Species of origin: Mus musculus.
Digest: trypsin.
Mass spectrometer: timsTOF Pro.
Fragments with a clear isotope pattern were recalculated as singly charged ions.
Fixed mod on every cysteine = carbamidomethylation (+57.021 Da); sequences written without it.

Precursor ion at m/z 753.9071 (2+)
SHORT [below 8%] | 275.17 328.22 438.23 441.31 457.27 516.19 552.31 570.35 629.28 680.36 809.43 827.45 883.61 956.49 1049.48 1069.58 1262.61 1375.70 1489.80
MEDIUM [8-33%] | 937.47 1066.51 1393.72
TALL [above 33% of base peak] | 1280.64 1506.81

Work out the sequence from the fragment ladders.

Charge 2+ and m/z 753.9071 put the neutral mass of the precursor at 1505.800 Da.

Stepping through the y ions from the C-terminus, beginning from water plus a proton (19.018):
y2 275.17: +256.15 = maybe K + Q; order not shown
y3 438.23: +163.06 = Y
y5 680.36: +242.13 = maybe E + L/I, or K + N; order not shown
y7 937.47: +257.11 = maybe A + W, or E + Q; order not shown
y8 1066.51: +129.04 = E
y ion 1280.64: +214.13 = maybe L/I + T; order not shown
y ion 1393.72: +113.08 = L/I
Gap between the last y ion and the whole peptide (MH+): 113.09 = L/I

b series, reading in from the N-terminus, initial value a proton (1.007):
b ion 441.31: +440.30 = an open gap
b ion 570.35: +129.04 = E
b ion 827.45: +257.10 = maybe A + W, or C(+57.02) + P, or E + Q; order not shown
b ion 956.49: +129.04 = E
b ion 1069.58: +113.09 = L/I
Spacing between the final b ion and MH+ minus water: 419.22 = an open gap

Combined: LL[214.13]E[257.10]ELY[256.15]. These steps give only the mass of each gap. L stands for leucine or isoleucine, which have the same mass.

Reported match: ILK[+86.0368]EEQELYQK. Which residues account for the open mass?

- K[+86.0368]: calculated 214.132, observed 214.13
- EQ: calculated 257.101, observed 257.10
- QK: calculated 256.154, observed 256.15
The peptide's calculated mass is 1505.798 Da.

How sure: high, 90%
Identified fragments:
| m/z | ion |
|---|---|
| 275.17 | y2 +QK |
| 438.23 | y3 +Y |
| 680.36 | y5 +EL |
| 937.47 | y7 +EQ |
| 1066.51 | y8 +E |
| 1280.64 | y9 +K[+86.0368] |
| 1393.72 | y10 +L |
| 441.31 | b3 +ILK[+86.0368] |
| 570.35 | b4 +E |
| 827.45 | b6 +EQ |
| 956.49 | b7 +E |
| 1069.58 | b8 +L |
| 1049.48 | y8-NH3 |
| 1375.70 | y10-H2O |
| 1506.81 | precursor |
| 328.22 | internal LK[+86.0368] |
| 516.19 | internal EEQE |